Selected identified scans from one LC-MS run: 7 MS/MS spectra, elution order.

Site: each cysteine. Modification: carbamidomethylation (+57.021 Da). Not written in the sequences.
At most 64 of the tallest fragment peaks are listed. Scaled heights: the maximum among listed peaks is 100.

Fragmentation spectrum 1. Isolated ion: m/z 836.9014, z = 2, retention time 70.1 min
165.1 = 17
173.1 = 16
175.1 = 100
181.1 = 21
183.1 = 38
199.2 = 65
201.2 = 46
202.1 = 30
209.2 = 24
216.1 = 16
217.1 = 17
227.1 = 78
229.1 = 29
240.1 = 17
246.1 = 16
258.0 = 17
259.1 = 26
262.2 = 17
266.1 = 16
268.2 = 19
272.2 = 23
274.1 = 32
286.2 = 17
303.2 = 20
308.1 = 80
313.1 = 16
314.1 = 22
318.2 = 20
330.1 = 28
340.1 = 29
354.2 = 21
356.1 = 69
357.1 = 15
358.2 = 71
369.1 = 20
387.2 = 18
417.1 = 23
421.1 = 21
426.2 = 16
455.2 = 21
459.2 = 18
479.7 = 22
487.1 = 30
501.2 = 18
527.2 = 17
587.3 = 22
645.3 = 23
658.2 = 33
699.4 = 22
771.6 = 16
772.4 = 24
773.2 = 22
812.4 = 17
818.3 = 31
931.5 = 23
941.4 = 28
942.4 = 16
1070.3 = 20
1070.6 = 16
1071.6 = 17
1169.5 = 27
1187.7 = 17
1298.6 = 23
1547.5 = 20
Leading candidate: MPEEVEELEQQRR
Estimated confidence: 99%
Could also be: -
Fragment matches: {"y_1+": 175.1, "a_2+": 201.2, "b_2+": 229.1, "a_3+": 330.1, "b_3-H2O+": 340.1, "b_3+": 358.2, "y_3+ or a_4+": 459.2, "y_7++": 479.7, "b_4+": 487.1, "y_4+": 587.3, "y_10++": 658.2, "y_5-NH3+": 699.4, "y_12++": 771.6, "y_6-NH3+": 812.4, "y_7-NH3+": 941.4, "y_7-NH3+ M+1": 942.4, "y_10-NH3+": 1298.6}

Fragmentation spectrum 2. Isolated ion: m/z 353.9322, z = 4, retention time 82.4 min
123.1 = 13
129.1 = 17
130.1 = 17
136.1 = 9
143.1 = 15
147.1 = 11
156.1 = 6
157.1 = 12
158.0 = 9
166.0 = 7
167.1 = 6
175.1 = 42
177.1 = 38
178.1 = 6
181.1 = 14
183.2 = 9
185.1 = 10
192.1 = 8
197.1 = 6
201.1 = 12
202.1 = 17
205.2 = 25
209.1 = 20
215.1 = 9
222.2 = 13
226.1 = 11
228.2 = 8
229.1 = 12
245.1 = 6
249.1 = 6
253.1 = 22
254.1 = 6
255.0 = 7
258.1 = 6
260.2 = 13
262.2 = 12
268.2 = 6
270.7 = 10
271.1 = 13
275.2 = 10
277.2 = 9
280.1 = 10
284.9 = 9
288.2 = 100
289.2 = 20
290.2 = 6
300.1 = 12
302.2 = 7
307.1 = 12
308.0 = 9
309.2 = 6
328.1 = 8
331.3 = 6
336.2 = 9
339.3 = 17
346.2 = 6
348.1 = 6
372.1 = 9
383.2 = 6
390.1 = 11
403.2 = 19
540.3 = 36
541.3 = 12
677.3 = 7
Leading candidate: FGFELAAHHDLR
Estimated confidence: 99%
Could also be: -
Fragment matches: {"y_1-H2O+": 157.1, "y_1+": 175.1, "a_2+": 177.1, "y_3++": 202.1, "b_2+": 205.2, "y_4++": 270.7, "y_2+": 288.2, "y_5++": 339.3, "y_3+": 403.2, "y_4+": 540.3, "y_4+ M+1": 541.3, "y_5+": 677.3}

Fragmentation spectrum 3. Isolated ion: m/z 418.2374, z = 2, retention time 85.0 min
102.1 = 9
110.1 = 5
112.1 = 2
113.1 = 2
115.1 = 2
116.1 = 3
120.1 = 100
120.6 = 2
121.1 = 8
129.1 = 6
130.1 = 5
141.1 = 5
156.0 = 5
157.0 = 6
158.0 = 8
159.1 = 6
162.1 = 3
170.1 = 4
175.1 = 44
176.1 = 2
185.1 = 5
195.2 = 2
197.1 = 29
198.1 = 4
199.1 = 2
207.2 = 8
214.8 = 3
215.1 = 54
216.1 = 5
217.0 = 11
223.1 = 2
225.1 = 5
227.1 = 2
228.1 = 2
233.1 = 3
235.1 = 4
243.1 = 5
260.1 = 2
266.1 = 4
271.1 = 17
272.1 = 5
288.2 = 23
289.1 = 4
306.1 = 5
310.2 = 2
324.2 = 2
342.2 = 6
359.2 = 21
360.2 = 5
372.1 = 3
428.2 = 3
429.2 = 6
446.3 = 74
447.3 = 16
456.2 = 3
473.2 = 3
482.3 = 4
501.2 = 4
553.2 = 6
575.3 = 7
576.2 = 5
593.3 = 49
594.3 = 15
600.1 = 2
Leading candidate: ELFSALR
Estimated confidence: 99%
Could also be: -
Fragment matches: {"a_1+": 102.1, "immonium F": 120.1, "y_1-H2O+": 157.0, "y_1-NH3+": 158.0, "y_1+": 175.1, "a_2+": 215.1, "b_2-H2O+": 225.1, "b_2+": 243.1, "y_2-NH3+": 271.1, "y_2+": 288.2, "y_3-NH3+": 342.2, "y_3+": 359.2, "y_3+ M+1": 360.2, "b_3-H2O+": 372.1, "y_4-H2O+": 428.2, "y_4-NH3+": 429.2, "y_4+": 446.3, "y_4+ M+1": 447.3, "y_5-H2O+": 575.3, "y_5+": 593.3, "y_5+ M+1": 594.3}

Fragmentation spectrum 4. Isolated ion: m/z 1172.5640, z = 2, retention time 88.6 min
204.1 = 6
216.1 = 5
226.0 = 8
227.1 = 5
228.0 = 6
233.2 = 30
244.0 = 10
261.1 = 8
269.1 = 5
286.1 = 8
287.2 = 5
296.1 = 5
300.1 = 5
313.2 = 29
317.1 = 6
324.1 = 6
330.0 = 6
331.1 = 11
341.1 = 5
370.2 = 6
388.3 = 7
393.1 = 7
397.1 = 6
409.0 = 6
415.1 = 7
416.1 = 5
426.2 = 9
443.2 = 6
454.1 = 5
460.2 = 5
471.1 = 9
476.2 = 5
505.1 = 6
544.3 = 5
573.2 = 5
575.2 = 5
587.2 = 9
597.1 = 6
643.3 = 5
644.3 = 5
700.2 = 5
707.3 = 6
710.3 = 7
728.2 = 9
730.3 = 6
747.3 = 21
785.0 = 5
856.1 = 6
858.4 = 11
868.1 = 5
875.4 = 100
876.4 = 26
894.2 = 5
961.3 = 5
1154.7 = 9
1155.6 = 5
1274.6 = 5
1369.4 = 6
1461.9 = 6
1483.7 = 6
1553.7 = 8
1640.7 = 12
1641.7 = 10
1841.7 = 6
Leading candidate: FIDQSISANTNYDPSRFPSGK
Estimated confidence: 90%
Could also be: -
Fragment matches: {"y_2+": 204.1, "a_2+": 233.2, "b_2+": 261.1, "y_4-H2O+": 370.2, "y_4+": 388.3, "a_4+": 476.2, "b_5-H2O+": 573.2, "y_8-NH3+": 858.4, "y_8+": 875.4, "y_8+ M+1": 876.4, "y_14+": 1553.7, "y_15+": 1640.7, "y_15+ M+1": 1641.7}

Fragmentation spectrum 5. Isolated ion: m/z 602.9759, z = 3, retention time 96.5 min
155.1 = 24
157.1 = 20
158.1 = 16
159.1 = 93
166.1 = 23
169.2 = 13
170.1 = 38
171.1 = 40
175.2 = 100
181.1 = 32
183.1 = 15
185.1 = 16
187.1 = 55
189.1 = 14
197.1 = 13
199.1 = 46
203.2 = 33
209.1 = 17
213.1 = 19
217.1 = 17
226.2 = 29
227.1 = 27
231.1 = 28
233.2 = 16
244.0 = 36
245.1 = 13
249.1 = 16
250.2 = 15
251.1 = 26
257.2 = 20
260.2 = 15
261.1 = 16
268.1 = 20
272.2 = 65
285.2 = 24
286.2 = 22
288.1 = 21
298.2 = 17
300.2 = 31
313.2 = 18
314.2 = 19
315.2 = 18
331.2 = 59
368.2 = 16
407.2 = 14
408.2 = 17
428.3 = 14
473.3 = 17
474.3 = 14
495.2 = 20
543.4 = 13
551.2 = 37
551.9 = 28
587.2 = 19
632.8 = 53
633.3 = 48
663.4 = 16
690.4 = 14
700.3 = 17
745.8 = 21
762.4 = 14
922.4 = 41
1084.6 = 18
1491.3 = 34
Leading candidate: LWQDYPTSVLASDRR
Estimated confidence: 90%
Could also be: -
Fragment matches: {"y_1-H2O+": 157.1, "immonium W": 159.1, "y_2++": 166.1, "y_1+": 175.2, "a_2+": 272.2, "b_2+": 300.2, "y_2-H2O+": 313.2, "y_2-NH3+": 314.2, "y_2+": 331.2, "y_10+++": 368.2, "b_3+": 428.3, "b_4+": 543.4, "y_10++": 551.2, "y_11++": 632.8, "y_12++": 690.4, "y_6-NH3+": 700.3, "y_10-NH3+": 1084.6}

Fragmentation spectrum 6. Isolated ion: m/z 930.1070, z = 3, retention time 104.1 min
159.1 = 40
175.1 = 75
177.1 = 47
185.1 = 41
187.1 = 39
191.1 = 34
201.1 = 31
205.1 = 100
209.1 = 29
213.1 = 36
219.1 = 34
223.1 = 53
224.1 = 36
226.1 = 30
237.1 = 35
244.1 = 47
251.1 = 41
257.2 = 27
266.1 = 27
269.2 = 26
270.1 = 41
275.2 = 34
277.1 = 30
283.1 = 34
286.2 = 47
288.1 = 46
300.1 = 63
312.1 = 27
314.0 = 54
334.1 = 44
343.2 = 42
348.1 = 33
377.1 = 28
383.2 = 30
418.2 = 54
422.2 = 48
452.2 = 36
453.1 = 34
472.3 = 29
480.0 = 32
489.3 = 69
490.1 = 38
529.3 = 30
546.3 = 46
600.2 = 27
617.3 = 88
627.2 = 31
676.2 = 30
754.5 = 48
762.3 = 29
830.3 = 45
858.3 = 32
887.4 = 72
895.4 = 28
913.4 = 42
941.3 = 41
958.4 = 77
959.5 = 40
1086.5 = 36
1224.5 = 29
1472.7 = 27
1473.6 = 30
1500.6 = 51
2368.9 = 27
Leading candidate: FGETYINRENFEAMQGFHAGWRK
Estimated confidence: 90%
Could also be: -
Fragment matches: {"immonium W": 159.1, "a_2+": 177.1, "b_2-H2O+": 187.1, "b_2+": 205.1, "b_4-H2O++": 209.1, "y_2-NH3+": 286.2, "b_3+": 334.1, "y_3-NH3+": 472.3, "y_3+": 489.3, "y_4-NH3+": 529.3, "y_4+": 546.3, "y_5-NH3+ or y_10-H2O++": 600.2, "y_5+": 617.3, "y_6+": 754.5, "y_15-H2O++": 895.4, "y_8+": 958.4, "y_8+ M+1": 959.5, "y_9+ or b_18++": 1086.5, "b_10+": 1224.5, "b_12+": 1500.6}

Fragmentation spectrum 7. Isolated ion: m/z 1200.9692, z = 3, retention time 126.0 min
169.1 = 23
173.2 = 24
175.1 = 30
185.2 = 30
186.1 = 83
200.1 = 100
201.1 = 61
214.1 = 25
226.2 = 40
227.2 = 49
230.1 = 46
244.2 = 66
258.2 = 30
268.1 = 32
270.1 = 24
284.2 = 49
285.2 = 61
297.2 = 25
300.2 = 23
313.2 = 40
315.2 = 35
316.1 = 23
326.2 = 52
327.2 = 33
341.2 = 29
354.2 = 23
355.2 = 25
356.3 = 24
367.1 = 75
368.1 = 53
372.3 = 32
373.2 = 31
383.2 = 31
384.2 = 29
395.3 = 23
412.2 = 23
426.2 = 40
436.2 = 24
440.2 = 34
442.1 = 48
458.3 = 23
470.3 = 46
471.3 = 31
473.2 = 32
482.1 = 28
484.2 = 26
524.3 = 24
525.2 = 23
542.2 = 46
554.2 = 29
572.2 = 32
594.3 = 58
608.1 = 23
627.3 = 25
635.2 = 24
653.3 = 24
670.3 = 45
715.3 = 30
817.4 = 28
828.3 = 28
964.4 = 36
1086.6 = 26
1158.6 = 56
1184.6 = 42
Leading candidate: AAGLKTQFM[Oxidation]GPEGVANVSLSNIAGESAEGLLVTKPK
Estimated confidence: 90%
Could also be: -
Fragment matches: {"b_3+": 200.1, "y_2-H2O+": 226.2, "y_2+": 244.2, "b_4+": 313.2, "y_3-H2O+": 354.2, "y_3-NH3+": 355.2, "y_3+": 372.3, "y_4+": 473.2, "b_6-H2O+": 524.3, "b_6+": 542.2, "y_5+": 572.2, "b_7-NH3+ or b_13++": 653.3, "b_7+": 670.3, "b_8+": 817.4, "b_9+": 964.4}

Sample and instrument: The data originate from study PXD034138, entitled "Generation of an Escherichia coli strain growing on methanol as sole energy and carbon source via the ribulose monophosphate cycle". Source organism: Escherichia coli. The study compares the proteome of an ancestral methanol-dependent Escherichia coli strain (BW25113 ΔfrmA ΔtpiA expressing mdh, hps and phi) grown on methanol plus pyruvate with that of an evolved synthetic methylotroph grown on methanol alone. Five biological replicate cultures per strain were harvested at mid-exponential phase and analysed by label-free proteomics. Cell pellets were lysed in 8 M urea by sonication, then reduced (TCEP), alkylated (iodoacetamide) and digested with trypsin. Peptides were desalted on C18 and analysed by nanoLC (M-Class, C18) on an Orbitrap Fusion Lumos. Experimental condition: material: cells. Enzyme used for proteolysis: trypsin. Data acquired on Orbitrap Fusion Lumos. Expect fragment mass errors of up to 0.5 m/z.